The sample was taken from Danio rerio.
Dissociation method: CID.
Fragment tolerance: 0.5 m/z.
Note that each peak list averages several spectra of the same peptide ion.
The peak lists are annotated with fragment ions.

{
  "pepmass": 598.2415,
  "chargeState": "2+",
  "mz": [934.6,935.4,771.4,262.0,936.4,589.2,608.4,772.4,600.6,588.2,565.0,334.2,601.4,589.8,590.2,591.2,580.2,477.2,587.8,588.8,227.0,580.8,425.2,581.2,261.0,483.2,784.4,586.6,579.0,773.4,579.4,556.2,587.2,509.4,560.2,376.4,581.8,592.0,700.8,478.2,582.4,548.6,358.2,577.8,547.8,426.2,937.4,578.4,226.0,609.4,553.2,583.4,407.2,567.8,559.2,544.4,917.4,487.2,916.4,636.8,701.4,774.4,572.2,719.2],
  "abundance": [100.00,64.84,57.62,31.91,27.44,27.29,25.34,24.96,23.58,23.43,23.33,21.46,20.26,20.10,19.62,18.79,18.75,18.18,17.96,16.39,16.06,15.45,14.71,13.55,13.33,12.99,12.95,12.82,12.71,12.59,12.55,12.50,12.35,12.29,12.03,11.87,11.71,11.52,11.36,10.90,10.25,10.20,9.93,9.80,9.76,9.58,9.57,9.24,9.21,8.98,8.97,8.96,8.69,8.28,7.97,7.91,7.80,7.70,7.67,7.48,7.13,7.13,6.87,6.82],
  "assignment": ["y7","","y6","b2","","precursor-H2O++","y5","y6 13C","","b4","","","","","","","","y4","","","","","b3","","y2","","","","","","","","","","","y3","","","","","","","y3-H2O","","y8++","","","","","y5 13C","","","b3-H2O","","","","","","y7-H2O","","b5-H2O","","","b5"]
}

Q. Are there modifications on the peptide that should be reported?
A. The answer is yes: carbamidomethylation on C2.

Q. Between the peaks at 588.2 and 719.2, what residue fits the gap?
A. Here the gap is 131.0, a match for methionine (M) with its residue mass of 131.0.

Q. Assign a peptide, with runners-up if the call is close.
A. TC[Carbamidomethyl]YYMTDNK
Match confidence: confident
Could also be: none close

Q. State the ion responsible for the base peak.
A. Peak m/z 934.6 -> y7: the last 7 residues (YYMTDNK), charge 1+.

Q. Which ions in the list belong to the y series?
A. y2, y3, y4, y5, y6, y7 and y8.

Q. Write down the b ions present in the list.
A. b2, b3, b4 and b5.